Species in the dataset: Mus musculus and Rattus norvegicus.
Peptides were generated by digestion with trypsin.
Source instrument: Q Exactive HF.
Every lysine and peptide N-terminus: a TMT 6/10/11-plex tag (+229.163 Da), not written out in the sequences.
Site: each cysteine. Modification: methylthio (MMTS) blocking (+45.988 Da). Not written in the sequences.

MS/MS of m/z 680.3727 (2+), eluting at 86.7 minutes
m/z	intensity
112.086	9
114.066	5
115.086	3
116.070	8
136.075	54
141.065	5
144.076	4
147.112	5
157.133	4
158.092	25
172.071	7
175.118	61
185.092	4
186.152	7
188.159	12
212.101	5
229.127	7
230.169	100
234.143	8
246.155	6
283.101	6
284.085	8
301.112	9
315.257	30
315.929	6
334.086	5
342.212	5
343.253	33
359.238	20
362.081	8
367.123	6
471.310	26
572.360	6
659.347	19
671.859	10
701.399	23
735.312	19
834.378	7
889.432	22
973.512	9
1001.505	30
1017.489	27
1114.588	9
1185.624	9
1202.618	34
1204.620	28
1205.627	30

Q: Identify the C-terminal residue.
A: That is arginine (R).

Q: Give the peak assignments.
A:
y1 +R	175.118
y2 +A	246.155
y3 +L	359.238
y6 +NGE	659.347
y8 +TE	889.432
y9 +Q	1017.489
b1 +L	343.253
b2 +Q	471.310
b3 +T	572.360
b4 +E	701.399
b7 +NGE	1001.505
b8 +L	1114.588
b9 +A	1185.624
y1-NH3	158.092
y2-NH3	229.127
y3-NH3	342.212
a1	315.257
a7	973.512
p-NH3^2	671.859
int. NG-CO	144.076
int. NG	172.071
int. ENG-H2O	283.101
int. ENG	301.112
immonium R-NH3	112.086
whole tag	230.169

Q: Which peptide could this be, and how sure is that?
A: {"LQTENGELAR": 0.99}

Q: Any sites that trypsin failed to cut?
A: None.

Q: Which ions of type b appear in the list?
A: b1, b2, b3, b4, b7, b8 and b9.